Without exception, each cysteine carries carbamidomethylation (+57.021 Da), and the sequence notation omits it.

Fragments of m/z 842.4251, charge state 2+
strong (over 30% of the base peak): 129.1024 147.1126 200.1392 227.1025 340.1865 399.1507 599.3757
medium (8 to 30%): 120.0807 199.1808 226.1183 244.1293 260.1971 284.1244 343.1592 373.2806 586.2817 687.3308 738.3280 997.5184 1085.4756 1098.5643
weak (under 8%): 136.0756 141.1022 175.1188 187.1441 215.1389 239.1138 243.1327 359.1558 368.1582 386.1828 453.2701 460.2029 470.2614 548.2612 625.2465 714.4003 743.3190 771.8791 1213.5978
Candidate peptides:
1. NLDKDTPADDPELLK, secure, 99%
Modified residues: none
Monoisotopic mass: 1682.8363 Da
Precursor mass error: -0.4 ppm
Intensity explained: 80%
Cleavages seen: 9 of 14
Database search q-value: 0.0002
Precursor neutral mass: 1682.836 Da
Residues whose order the peaks leave open: N1-D3, P7-D9, P11-E12
Identified fragments: 129.1024 [y(1)-H2O+], 147.1126 [y(1)+], 200.1392 [a(2)+], 215.1389 [int. EL-CO], 227.1025 [int. PE], 243.1327 [int. EL], 244.1293 [int. DK], 260.1971 [y(2)+], 284.1244 [int. PAD], 340.1865 [int. PEL], 343.1592 [b(3)+], 359.1558 [int. DKD], 373.2806 [y(3)+], 399.1507 [int. PADD], 453.2701 [int. PELL], 460.2029 [int. DKDT], 586.2817 [b(5)+], 599.3757 [y(5)+], 625.2465 [int. PADDPE], 687.3308 [b(6)+], 714.4003 [y(6)+], 997.5184 [y(9)+], 1085.4756 [b(10)+], 1098.5643 [y(10)+], 1213.5978 [y(11)+]

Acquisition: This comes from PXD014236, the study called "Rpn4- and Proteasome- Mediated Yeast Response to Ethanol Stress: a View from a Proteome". Sample species: Saccharomyces cerevisiae. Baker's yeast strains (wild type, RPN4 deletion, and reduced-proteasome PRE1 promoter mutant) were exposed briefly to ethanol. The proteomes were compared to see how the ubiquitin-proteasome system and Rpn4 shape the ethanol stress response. Conditions of this sample: medium: YPD. Proteolysis was carried out with trypsin. MS used: Q Exactive HF.